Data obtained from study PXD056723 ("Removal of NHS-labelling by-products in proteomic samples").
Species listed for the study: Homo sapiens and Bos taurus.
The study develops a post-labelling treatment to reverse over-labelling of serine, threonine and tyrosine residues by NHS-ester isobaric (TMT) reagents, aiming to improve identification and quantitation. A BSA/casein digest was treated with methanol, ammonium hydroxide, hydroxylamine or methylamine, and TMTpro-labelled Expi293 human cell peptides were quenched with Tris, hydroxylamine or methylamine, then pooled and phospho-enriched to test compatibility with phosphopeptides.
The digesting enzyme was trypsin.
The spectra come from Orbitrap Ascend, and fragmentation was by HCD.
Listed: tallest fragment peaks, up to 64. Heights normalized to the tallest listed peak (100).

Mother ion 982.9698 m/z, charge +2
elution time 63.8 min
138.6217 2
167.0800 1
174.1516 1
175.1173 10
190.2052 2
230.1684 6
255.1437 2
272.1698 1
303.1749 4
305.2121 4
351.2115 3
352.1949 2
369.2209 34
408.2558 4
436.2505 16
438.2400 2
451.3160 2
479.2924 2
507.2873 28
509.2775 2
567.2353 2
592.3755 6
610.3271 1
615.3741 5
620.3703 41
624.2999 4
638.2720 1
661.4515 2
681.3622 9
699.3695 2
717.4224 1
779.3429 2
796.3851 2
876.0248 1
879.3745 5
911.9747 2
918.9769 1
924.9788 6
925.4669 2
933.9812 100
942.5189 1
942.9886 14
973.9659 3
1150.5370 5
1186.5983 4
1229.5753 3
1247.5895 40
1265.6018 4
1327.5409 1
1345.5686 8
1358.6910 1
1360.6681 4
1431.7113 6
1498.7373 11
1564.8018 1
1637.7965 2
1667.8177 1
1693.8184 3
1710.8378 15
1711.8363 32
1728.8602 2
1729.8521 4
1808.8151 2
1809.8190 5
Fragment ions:
933.98,precursor-H3PO4^2
620.37,b3
1247.59,y12-H3PO4
369.22,y3
507.29,b2
436.25,b1
1498.74,b12-H3PO4
175.12,y1
681.36,y7-H3PO4
1345.57,y12
1431.71,y14-H3PO4
592.38,a3
1150.54,y11-H3PO4
305.21,whole tag
624.30,y12-H3PO4^2
408.26,a1
1186.60,b8
1360.67,y13-H3PO4
351.21,y3-H2O
973.97,precursor-H2O^2
567.24,y10-H2O^2
796.39,y8-H3PO4
479.29,a2
352.19,y3-NH3
255.14,y2-NH3
779.34,y7
509.28,y5-H3PO4
438.24,y4-H3PO4
610.33,y6-H3PO4
1358.69,b10
638.27,PPQEDA internal
272.17,y2
717.42,b4
Rank 1: [+304.2071]-MALPPQEDATAS[+79.9663]PPR (very strong)
Mods: a TMTpro tag on the N-terminus and phosphorylation on S12; Chemical formula: C75[13C]7H135N20[15N]2O29PS; Calculated monoisotopic mass: 1963.9399 Da; Precursor error: -7.6 ppm; Explained intensity: 73%; Species: Homo sapiens; Observed mass: 1963.925 Da; Order taken from the database: P5-D8, A9-T10, A11-S12